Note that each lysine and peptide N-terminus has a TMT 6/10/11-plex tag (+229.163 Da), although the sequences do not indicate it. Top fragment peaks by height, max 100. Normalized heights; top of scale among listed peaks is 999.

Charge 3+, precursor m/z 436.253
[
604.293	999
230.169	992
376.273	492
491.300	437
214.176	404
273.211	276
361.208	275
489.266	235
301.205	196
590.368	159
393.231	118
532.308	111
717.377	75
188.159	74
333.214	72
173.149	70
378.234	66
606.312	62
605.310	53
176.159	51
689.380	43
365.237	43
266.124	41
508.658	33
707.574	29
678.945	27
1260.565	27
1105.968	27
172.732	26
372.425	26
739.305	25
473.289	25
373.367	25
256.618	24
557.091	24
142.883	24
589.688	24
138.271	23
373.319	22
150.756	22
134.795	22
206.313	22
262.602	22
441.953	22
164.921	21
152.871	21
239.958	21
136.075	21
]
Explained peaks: [(376.273, "y1 +K"), (491.300, "y2 +D"), (590.368, "y3 +V"), (361.208, "b1 +M"), (489.266, "b2 +Q"), (604.293, "b3 +D"), (717.377, "b4 +L"), (473.289, "y2-H2O"), (333.214, "a1"), (689.380, "a4"), (230.169, "whole tag")]
Possible sequences:
- MQDLVDK (prob. 99%)
Explained intensity: 64%; Measured neutral mass: 1305.737 Da; Residues the ladder does not order: none

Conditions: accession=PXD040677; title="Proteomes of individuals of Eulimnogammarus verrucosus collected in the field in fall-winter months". Sample conditions: organism: Eulimnogammarus verrucosus; material: whole body; setting: lake littoral, field collected. Proteolysis was carried out with trypsin. Acquisition was done on Q Exactive HF. Fragment m/z values are singly charged equivalents where a charge could be assigned, and as recorded otherwise.